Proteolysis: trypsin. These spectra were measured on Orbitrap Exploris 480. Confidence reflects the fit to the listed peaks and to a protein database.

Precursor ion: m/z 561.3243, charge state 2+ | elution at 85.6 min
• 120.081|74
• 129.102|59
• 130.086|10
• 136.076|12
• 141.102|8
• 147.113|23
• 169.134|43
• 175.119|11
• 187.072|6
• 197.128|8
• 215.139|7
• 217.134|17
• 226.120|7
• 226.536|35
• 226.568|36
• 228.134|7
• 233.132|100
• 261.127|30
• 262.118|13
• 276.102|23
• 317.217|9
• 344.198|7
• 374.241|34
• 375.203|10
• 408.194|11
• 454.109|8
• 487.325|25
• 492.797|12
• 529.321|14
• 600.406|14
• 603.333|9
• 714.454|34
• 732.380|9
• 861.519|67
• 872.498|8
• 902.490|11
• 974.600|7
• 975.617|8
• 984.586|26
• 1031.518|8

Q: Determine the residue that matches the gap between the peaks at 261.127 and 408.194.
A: Spacing 147.067 -> phenylalanine (F), residue mass 147.068.

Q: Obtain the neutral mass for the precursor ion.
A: M = (m/z − 1.00728) × 2 = 1120.634 Da.

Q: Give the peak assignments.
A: y1 +K 147.113, y3 +GI 317.217, y4 +G 374.241, y5 +L 487.325, y6 +I 600.406, y7 +N 714.454, y8 +F 861.519, y9 +L 974.600, b2 +M(+15.99)L 261.127, b3 +F 408.194, y1-H2O 129.102, y1-NH3 130.086, b2-CH4SO 197.128, b3-CH4SO 344.198, a2 233.132, prec-CH4SO^2+ 529.321, int NI 228.134, int FN 262.118, int LFN 375.203, imm(F) 120.081

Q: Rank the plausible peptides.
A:
  M(+15.99)LFNILGGIK 99%